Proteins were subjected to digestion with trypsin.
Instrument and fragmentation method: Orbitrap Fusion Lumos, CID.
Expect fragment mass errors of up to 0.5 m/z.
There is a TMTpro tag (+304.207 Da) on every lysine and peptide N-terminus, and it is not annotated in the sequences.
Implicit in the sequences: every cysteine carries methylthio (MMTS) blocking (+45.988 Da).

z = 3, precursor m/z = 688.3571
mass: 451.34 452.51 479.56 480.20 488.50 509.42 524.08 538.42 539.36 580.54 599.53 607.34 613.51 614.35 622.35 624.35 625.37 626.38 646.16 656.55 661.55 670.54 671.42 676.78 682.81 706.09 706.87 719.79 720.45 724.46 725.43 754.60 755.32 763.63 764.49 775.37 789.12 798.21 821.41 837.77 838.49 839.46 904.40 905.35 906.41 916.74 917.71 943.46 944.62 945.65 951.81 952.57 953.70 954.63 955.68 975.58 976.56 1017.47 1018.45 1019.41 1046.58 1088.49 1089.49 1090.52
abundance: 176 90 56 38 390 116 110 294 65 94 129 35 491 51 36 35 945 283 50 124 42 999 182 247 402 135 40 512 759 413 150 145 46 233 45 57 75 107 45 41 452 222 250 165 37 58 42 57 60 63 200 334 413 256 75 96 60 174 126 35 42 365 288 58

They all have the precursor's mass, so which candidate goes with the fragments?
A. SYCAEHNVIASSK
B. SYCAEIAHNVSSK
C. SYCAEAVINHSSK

B - SYCAEIAHNVSSK.

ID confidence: 99%
Peak assignments:
y1 451.34
y2 538.42
y3 625.37
y4 724.46
y5 838.49
y6 975.58
y6++ 488.50
y7 1046.58
y7++ 524.08
y8++ 580.54
b4 775.37
b5 904.40
b6 1017.47
b6++ 509.42
b7 1088.49
b8++ 613.51
b9++ 670.54
b10++ 719.79
b11++ 763.63
y3-H2O 607.34
b11-H2O++ or y11++ 754.60
y2 13C 539.36
y3 13C 626.38
y4 13C 725.43
y5 13C 839.46
b5 13C 905.35
y6 13C 976.56
b6 13C 1018.45
b7 13C 1089.49